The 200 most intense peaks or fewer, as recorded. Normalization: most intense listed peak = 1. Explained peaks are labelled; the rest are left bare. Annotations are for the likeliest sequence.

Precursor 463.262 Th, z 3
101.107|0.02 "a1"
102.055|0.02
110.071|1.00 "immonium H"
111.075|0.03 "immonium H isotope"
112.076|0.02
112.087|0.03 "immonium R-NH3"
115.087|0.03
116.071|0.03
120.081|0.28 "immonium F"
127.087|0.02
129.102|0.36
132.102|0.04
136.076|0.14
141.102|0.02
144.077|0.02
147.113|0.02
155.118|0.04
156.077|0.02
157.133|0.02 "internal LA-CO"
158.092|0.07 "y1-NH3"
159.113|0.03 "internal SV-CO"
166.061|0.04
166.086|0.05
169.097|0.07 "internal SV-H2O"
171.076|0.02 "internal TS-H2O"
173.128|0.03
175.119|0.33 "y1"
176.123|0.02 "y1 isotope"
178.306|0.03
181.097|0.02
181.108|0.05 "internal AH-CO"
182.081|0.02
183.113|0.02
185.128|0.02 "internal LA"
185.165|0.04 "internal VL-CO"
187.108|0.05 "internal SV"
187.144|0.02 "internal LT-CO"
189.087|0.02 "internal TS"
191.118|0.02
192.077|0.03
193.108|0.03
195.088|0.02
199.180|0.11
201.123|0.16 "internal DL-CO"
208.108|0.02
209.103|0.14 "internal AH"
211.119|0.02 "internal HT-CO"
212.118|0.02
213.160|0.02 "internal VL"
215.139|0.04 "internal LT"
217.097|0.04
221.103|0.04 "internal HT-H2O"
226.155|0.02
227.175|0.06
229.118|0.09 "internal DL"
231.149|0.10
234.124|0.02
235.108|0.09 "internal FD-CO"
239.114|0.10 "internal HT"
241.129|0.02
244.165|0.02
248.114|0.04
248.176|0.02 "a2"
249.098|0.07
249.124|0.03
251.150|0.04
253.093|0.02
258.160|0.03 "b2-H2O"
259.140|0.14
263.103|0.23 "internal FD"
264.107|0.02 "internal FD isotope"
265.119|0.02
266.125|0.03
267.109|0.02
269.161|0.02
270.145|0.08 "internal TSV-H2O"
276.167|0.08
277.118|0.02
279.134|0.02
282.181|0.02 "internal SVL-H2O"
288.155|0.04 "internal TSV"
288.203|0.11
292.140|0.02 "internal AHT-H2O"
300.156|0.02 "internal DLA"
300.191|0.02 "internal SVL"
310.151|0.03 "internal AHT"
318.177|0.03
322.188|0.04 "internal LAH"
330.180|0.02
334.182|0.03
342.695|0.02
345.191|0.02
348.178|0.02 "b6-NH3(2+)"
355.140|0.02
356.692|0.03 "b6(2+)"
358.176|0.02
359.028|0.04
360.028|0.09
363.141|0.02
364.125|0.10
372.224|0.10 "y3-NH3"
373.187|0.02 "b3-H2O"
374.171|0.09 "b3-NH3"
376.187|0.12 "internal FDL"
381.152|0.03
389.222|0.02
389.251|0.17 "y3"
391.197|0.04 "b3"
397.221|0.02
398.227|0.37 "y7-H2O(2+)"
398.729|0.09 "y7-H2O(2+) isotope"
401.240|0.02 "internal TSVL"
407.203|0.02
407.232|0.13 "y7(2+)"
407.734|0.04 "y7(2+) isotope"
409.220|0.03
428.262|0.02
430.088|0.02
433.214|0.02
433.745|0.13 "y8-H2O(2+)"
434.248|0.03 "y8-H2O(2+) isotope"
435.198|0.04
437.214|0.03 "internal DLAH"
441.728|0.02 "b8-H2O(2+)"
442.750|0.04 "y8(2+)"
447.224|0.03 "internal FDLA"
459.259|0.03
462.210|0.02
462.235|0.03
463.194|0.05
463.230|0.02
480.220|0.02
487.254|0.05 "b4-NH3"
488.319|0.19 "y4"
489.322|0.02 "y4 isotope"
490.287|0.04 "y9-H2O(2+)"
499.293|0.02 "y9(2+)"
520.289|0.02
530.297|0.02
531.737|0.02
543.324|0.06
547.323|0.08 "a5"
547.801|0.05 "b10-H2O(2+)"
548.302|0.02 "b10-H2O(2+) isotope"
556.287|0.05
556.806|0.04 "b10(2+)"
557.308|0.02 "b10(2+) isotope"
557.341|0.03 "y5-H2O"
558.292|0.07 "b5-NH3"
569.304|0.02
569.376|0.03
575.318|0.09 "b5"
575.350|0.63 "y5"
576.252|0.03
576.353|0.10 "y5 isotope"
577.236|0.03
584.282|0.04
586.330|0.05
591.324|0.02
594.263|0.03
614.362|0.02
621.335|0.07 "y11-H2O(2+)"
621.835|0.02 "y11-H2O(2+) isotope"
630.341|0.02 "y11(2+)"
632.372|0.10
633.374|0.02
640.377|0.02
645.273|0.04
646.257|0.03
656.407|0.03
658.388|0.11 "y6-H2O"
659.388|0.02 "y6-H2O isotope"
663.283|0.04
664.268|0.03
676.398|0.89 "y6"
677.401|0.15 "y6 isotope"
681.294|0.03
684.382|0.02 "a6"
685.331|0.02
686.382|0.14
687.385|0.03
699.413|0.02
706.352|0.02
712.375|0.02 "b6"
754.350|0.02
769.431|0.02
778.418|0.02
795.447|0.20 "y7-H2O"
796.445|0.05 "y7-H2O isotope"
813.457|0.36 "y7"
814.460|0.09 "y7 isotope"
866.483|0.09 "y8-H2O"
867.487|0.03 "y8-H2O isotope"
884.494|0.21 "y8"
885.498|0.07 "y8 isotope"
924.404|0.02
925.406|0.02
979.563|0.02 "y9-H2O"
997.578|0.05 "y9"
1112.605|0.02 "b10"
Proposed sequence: KFDLAHTSVLTR
Match probability: 0.99
Close rivals: -
PTMs: none
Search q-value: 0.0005
From protein: Phosphoglycerate mutase (O3P69_017993, A0AAW0TIS7)
Precursor neutral mass: 1386.764 Da
Specificity: one end was not made by the enzyme
Order taken from the database: F2-D3

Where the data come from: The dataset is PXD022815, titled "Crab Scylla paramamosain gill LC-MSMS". Species: Scylla paramamosain. Label-free proteomics of mud crab gills to study responses to low (5 ppt) and high (33 ppt) salinity compared with 25 ppt control, after 6 hours and 10 days of exposure. Three individuals per group were sampled. Enzymatic digestion was performed using trypsin. Recorded with HCD fragmentation (instrument: Orbitrap Fusion Lumos).